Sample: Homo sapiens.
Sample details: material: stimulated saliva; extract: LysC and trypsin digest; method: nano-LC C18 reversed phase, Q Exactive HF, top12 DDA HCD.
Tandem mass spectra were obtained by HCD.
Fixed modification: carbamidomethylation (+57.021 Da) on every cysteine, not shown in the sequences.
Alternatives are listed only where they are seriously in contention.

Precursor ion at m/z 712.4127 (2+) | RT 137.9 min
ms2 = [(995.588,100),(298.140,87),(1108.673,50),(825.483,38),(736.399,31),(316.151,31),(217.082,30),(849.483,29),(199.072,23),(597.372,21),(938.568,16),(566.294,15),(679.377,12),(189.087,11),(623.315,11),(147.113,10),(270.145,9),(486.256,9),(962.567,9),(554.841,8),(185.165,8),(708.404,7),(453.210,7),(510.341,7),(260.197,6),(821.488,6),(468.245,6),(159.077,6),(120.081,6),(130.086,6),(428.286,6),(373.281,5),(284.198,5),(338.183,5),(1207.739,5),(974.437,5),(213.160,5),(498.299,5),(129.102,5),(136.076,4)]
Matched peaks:
- y1, 147.113
- y2, 260.197
- y3, 373.281
- y4, 510.341
- y5, 597.372
- y7, 825.483
- y8, 938.568
- y9, 995.588
- y9++, 498.299
- y10, 1108.673
- y10++, 554.841
- y11, 1207.739
- b2, 217.082
- b3, 316.151
- b5, 486.256
- y1-H2O, 129.102
- y1-NH3, 130.086
- b2-H2O, 199.072
- b3-H2O, 298.140
- b5-H2O, 468.245
- a2, 189.087
- internal VL-CO, 185.165
- internal VL, 213.160
- internal LGL, 284.198
- internal SHL, 338.183
- internal LDSH, 453.210
Candidate sequences:
1) DTVLGLLDSHLIK | 99%
Modified residues: none; Calculated monoisotopic mass: 1422.8082 Da; Precursor error: +1.8 ppm; Source protein: 14-3-3 protein sigma (SFN, P31947); Neutral mass: 1422.811 Da; Residues the ladder does not order: D1-T2, L7-D8